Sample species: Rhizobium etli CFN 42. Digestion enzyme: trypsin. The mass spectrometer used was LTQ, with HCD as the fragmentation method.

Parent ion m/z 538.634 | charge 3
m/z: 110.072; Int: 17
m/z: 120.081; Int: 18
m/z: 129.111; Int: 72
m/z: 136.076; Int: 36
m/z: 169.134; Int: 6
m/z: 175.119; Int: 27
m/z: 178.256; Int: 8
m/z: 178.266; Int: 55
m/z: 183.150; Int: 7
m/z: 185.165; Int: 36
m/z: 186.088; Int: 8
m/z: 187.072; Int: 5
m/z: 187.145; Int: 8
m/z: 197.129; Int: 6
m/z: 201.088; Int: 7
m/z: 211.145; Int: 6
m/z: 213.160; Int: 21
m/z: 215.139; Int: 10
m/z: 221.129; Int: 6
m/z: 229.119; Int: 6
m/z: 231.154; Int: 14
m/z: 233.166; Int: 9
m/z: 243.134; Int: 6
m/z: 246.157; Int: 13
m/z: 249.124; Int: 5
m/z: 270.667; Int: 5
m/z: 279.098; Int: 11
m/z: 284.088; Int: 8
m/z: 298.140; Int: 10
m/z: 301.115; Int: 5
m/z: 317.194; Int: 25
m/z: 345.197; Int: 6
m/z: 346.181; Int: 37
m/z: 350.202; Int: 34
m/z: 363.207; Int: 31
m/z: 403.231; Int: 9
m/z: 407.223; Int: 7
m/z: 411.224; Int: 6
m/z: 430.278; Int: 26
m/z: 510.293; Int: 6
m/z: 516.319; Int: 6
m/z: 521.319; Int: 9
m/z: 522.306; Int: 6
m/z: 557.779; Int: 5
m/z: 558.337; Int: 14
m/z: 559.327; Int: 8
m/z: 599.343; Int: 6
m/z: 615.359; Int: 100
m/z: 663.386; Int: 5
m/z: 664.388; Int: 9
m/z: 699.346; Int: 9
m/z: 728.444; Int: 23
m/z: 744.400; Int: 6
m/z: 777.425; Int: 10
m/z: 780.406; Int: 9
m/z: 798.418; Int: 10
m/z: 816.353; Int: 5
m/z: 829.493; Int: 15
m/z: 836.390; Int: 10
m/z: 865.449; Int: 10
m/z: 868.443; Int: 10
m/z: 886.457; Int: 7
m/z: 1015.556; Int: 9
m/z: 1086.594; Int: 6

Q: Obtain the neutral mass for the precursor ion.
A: It comes to 1612.880 Da, via (m/z − 1.00728) × 3.

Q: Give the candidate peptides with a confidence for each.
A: LVESVAGETLGQIAAR
ID confidence: firm

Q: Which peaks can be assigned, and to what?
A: 175.12 = y1, 246.16 = y2, 317.19 = y3, 430.28 = y4, 558.34 = y5, 615.36 = y6, 728.44 = y7, 829.49 = y8, 1015.56 = y10, 1086.59 = y11, 213.16 = b2, 599.34 = b6, 886.46 = b9, 411.22 = b4-H2O, 510.29 = b5-H2O, 868.44 = b9-H2O, 185.17 = a2

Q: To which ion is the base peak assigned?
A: m/z 615.359: y6, the last 6 residues (GQIAAR), charge 1+.

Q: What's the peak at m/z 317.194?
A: You are looking at y3 at m/z 317.194, which corresponds to the last 3 residues (AAR), charge 1+.

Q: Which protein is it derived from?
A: Hypothetical conserved protein (RHE_PF00105, Q2JZI8), residues 223 to 238.

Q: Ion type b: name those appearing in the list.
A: b2, b6 and b9.